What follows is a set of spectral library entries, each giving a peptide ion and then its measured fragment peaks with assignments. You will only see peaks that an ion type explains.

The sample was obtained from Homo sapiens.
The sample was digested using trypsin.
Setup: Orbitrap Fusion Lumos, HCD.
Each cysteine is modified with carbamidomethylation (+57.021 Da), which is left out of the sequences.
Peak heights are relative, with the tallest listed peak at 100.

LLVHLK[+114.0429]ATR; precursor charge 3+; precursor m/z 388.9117
[110.071, 46] [immonium H]
[175.118, 33] [y1]
[199.180, 45] [a2]
[227.177, 17] [b2]
[237.134, 40] [internal VH]
[347.206, 23] [y3]
[350.216, 19] [internal LVH]
[411.726, 16] [y6-NH3++]
[420.246, 100] [y6++]
[469.779, 20] [y7++]
[572.319, 13] [y4-NH3]
[589.343, 48] [y4]
[702.425, 95] [y5]
[839.485, 34] [y6]
Probability correct: 99%